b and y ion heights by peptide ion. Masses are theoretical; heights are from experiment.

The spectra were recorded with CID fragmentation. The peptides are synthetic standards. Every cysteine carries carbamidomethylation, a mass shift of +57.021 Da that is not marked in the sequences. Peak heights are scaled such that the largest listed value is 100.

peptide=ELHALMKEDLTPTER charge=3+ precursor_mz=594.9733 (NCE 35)
```text
	(175.119, 1%) <y1>
	(226.119, 1%) <b4++>
	(243.134, 2%) <b2>
	(251.635, 7%) <y4++>
	(282.661, 1%) <b5++>
	(302.158, 4%) <y5++>
	(304.162, 2%) <y2>
	(348.181, 1%) <b6++>
	(380.193, 8%) <b3>
	(405.209, 6%) <y3>
	(412.228, 7%) <b7++>
	(416.214, 1%) <y7++>
	(451.230, 7%) <b4>
	(476.750, 5%) <b8++>
	(480.735, 14%) <y8++>
	(502.262, 100%) <y4>
	(534.263, 11%) <b9++>
	(544.783, 13%) <y9++>
	(564.314, 7%) <b5>
	(590.805, 1%) <b10++>
	(603.310, 28%) <y5>
	(610.303, 21%) <y10++>
	(641.329, 23%) <b11++>
	(666.845, 28%) <y11++>
	(689.855, 3%) <b12++>
	(695.354, 12%) <b6>
	(702.364, 53%) <y12++>
	(716.394, 15%) <y6>
	(740.379, 1%) <b13++>
	(770.893, 16%) <y13++>
	(804.901, 3%) <b14++>
	(823.449, 4%) <b7>
	(827.435, 2%) <y14++>
	(831.421, 14%) <y7>
	(952.492, 2%) <b8>
	(960.463, 8%) <y8>
	(1067.519, 2%) <b9>
	(1088.558, 1%) <y9>
	(1180.603, 1%) <b10>
	(1219.599, 1%) <y10>
	(1281.651, 1%) <b11>
```

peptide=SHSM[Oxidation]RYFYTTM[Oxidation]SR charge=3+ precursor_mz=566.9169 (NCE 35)
```text
	(175.119, 1%) <y1>
	(205.097, 1%) <y3++>
	(225.098, 22%) <b2>
	(230.086, 1%) <b4++>
	(255.621, 1%) <y4++>
	(262.151, 1%) <y2>
	(306.145, 1%) <y5++>
	(308.137, 1%) <b5++>
	(312.130, 2%) <b3>
	(387.676, 1%) <y6++>
	(389.669, 4%) <b6++>
	(409.186, 2%) <y3>
	(459.166, 1%) <b4>
	(461.210, 1%) <y7++>
	(463.203, 16%) <b7++>
	(510.234, 7%) <y4>
	(542.742, 1%) <y8++>
	(544.735, 14%) <b8++>
	(595.258, 3%) <b9++>
	(611.282, 13%) <y5>
	(615.267, 1%) <b5>
	(620.793, 2%) <y9++>
	(645.782, 1%) <b10++>
	(694.310, 28%) <y10++>
	(719.300, 1%) <b11++>
	(737.826, 100%) <y11++>
	(762.816, 1%) <b12++>
	(774.345, 13%) <y6>
	(778.330, 1%) <b6>
	(806.356, 1%) <y12++>
	(921.413, 2%) <y7>
	(925.398, 2%) <b7>
	(1084.477, 1%) <y8>
	(1088.462, 1%) <b8>
	(1189.510, 1%) <b9>
	(1290.557, 1%) <b10>
```

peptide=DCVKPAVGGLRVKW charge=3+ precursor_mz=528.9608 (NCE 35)
```text
	(167.100, 1%) <y2++>
	(205.097, 11%) <y1>
	(252.118, 1%) <b4++>
	(276.065, 13%) <b2>
	(294.684, 1%) <y4++>
	(333.192, 2%) <y2>
	(336.163, 1%) <b6++>
	(351.227, 1%) <y5++>
	(375.133, 6%) <b3>
	(379.737, 3%) <y6++>
	(385.697, 2%) <b7++>
	(408.248, 9%) <y7++>
	(414.208, 1%) <b8++>
	(432.261, 1%) <y3>
	(442.718, 1%) <b9++>
	(457.782, 4%) <y8++>
	(493.301, 2%) <y9++>
	(503.228, 2%) <b4>
	(541.827, 39%) <y10++>
	(577.311, 5%) <b11++>
	(588.362, 4%) <y4>
	(600.281, 1%) <b5>
	(605.875, 33%) <y11++>
	(626.845, 4%) <b12++>
	(655.409, 43%) <y12++>
	(671.318, 9%) <b6>
	(690.893, 100%) <b13++>
	(701.446, 7%) <y5>
	(735.424, 1%) <y13++>
	(758.467, 7%) <y6>
	(770.387, 6%) <b7>
	(815.489, 19%) <y7>
	(827.408, 1%) <b8>
	(884.429, 1%) <b9>
	(914.557, 2%) <y8>
	(985.594, 1%) <y9>
	(997.514, 1%) <b10>
	(1082.647, 4%) <y10>
	(1153.615, 1%) <b11>
```

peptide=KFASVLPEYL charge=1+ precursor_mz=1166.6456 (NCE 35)
```text
	(347.208, 1%) <b3>
	(424.208, 1%) <y3>
	(434.240, 2%) <b4>
	(521.261, 16%) <y4>
	(533.308, 8%) <b5>
	(634.345, 13%) <y5>
	(646.392, 100%) <b6>
	(733.413, 1%) <y6>
	(743.445, 4%) <b7>
	(820.445, 1%) <y7>
	(872.488, 23%) <b8>
	(891.482, 2%) <y8>
	(1035.551, 70%) <b9>
	(1038.551, 3%) <y9>
```

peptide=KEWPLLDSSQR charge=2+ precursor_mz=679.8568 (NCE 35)
```text
	(258.145, 3%) <b2>
	(303.178, 1%) <y2>
	(353.180, 1%) <y6++>
	(384.226, 1%) <b6++>
	(390.210, 2%) <y3>
	(444.224, 17%) <b3>
	(458.248, 8%) <y8++>
	(477.242, 39%) <y4>
	(485.256, 1%) <b8++>
	(528.772, 1%) <b9++>
	(541.277, 1%) <b4>
	(551.288, 29%) <y9++>
	(592.269, 16%) <y5>
	(615.809, 3%) <y10++>
	(654.361, 3%) <b5>
	(705.353, 12%) <y6>
	(767.445, 6%) <b6>
	(818.437, 9%) <y7>
	(882.472, 24%) <b7>
	(915.489, 100%) <y8>
	(969.504, 1%) <b8>
	(1056.536, 1%) <b9>
	(1101.569, 29%) <y9>
	(1184.595, 2%) <b10>
	(1230.611, 21%) <y10>
```

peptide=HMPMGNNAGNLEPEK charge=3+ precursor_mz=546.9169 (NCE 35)
```text
	(187.108, 1%) <y3++>
	(249.104, 1%) <b4++>
	(269.107, 5%) <b2>
	(276.155, 1%) <y2>
	(277.614, 1%) <b5++>
	(308.171, 1%) <y5++>
	(334.636, 1%) <b6++>
	(365.193, 3%) <y6++>
	(366.159, 1%) <b3>
	(373.208, 35%) <y3>
	(391.657, 27%) <b7++>
	(393.703, 6%) <y7++>
	(427.176, 100%) <b8++>
	(429.222, 6%) <y8++>
	(455.687, 7%) <b9++>
	(486.243, 7%) <y9++>
	(497.200, 8%) <b4>
	(502.251, 26%) <y4>
	(512.708, 17%) <b10++>
	(554.221, 2%) <b5>
	(569.250, 39%) <b11++>
	(615.335, 18%) <y5>
	(633.771, 22%) <b12++>
	(637.296, 1%) <y12++>
	(668.264, 6%) <b6>
	(682.298, 2%) <b13++>
	(685.822, 2%) <y13++>
	(729.378, 10%) <y6>
	(746.819, 7%) <b14++>
	(751.342, 1%) <y14++>
	(782.307, 13%) <b7>
	(786.399, 78%) <y7>
	(853.344, 4%) <b8>
	(857.436, 6%) <y8>
	(910.366, 1%) <b9>
	(971.479, 1%) <y9>
	(1024.409, 1%) <b10>
	(1137.493, 1%) <b11>
	(1266.535, 1%) <b12>
```

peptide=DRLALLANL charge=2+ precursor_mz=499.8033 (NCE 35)
```text
	(246.145, 24%) <y2>
	(272.135, 4%) <b2>
	(285.174, 1%) <b5++>
	(317.182, 33%) <y3>
	(377.235, 19%) <b7++>
	(385.219, 5%) <b3>
	(430.266, 29%) <y4>
	(434.256, 100%) <b8++>
	(442.290, 2%) <y8++>
	(456.257, 18%) <b4>
	(543.350, 9%) <y5>
	(569.341, 32%) <b5>
	(614.387, 2%) <y6>
	(682.425, 70%) <b6>
	(727.471, 3%) <y7>
	(753.462, 52%) <b7>
	(867.505, 23%) <b8>
	(883.572, 1%) <y8>
```

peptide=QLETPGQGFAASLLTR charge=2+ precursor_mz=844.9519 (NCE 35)
```text
	(276.167, 7%) <y2>
	(371.193, 1%) <b3>
	(389.251, 7%) <y3>
	(468.269, 1%) <y9++>
	(472.240, 6%) <b4>
	(502.335, 9%) <y4>
	(560.809, 1%) <y11++>
	(569.293, 3%) <b5>
	(589.367, 25%) <y5>
	(609.336, 100%) <y12++>
	(626.314, 2%) <b6>
	(659.859, 66%) <y13++>
	(724.381, 6%) <y14++>
	(731.441, 13%) <y7>
	(754.373, 4%) <b7>
	(811.394, 8%) <b8>
	(878.509, 1%) <y8>
	(935.531, 19%) <y9>
	(1029.500, 3%) <b10>
	(1063.589, 2%) <y10>
	(1100.537, 1%) <b11>
	(1187.569, 1%) <b12>
	(1217.664, 38%) <y12>
	(1447.754, 1%) <y14>
	(1514.785, 2%) <b15>
```

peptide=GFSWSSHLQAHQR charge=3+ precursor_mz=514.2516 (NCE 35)
```text
	(175.119, 3%) <y1>
	(205.097, 7%) <b2>
	(220.622, 1%) <y3++>
	(256.140, 1%) <y4++>
	(292.129, 5%) <b3>
	(303.178, 2%) <y2>
	(320.170, 1%) <y5++>
	(376.712, 2%) <y6++>
	(395.169, 1%) <b7++>
	(440.236, 37%) <y3>
	(445.241, 3%) <y7++>
	(478.208, 4%) <b4>
	(488.757, 7%) <y8++>
	(511.274, 1%) <y4>
	(532.273, 34%) <y9++>
	(551.259, 1%) <b10++>
	(565.241, 1%) <b5>
	(619.789, 1%) <b11++>
	(625.313, 58%) <y10++>
	(639.332, 2%) <y5>
	(652.273, 2%) <b6>
	(668.829, 100%) <y11++>
	(683.818, 4%) <b12++>
	(742.363, 2%) <y12++>
	(752.416, 2%) <y6>
	(789.331, 1%) <b7>
	(889.475, 1%) <y7>
	(902.416, 1%) <b8>
	(1030.474, 1%) <b9>
	(1063.539, 1%) <y9>
	(1101.511, 1%) <b10>
```

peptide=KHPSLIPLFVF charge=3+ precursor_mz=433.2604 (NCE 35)
```text
	(166.086, 10%) <y1>
	(225.627, 1%) <b4++>
	(265.155, 2%) <y2>
	(266.161, 1%) <b2>
	(282.169, 1%) <b5++>
	(338.711, 1%) <b6++>
	(363.214, 1%) <b3>
	(387.237, 1%) <b7++>
	(412.223, 1%) <y3>
	(443.779, 1%) <b8++>
	(517.313, 15%) <b9++>
	(525.307, 1%) <y4>
	(563.330, 1%) <b5>
	(566.847, 100%) <b10++>
	(585.340, 1%) <y10++>
	(622.360, 1%) <y5>
	(676.414, 1%) <b6>
	(735.444, 1%) <y6>
	(773.467, 1%) <b7>
	(848.528, 1%) <y7>
	(886.551, 1%) <b8>
	(1033.619, 1%) <b9>
```

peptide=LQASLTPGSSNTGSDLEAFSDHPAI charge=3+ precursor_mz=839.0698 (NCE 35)
```text
	(242.150, 1%) <b2>
	(300.192, 3%) <y3>
	(313.187, 2%) <b3>
	(320.158, 1%) <y6++>
	(400.219, 1%) <b4>
	(429.211, 1%) <y8++>
	(437.251, 2%) <y4>
	(513.303, 6%) <b5>
	(550.275, 2%) <y10++>
	(552.278, 4%) <y5>
	(614.351, 25%) <b6>
	(639.310, 13%) <y6>
	(651.304, 3%) <y12++>
	(679.815, 3%) <y13++>
	(711.404, 6%) <b7>
	(730.339, 17%) <y14++>
	(768.425, 3%) <b8>
	(786.378, 34%) <y7>
	(787.360, 11%) <y15++>
	(830.876, 10%) <y16++>
	(855.457, 2%) <b9>
	(857.415, 20%) <y8>
	(902.903, 1%) <y18++>
	(942.489, 100%) <b10>
	(951.429, 33%) <y19++>
	(986.458, 11%) <y9>
	(1056.532, 2%) <b11>
	(1099.542, 16%) <y10>
	(1137.530, 9%) <y23++>
	(1157.035, 2%) <b23++>
	(1157.580, 3%) <b12>
	(1201.559, 1%) <y24++>
	(1214.569, 2%) <y11>
	(1214.601, 2%) <b13>
	(1301.601, 2%) <y12>
	(1301.633, 2%) <b14>
	(1358.622, 1%) <y13>
	(1416.660, 1%) <b15>
	(1459.670, 2%) <y14>
	(1573.713, 1%) <y15>
	(1729.824, 1%) <b18>
```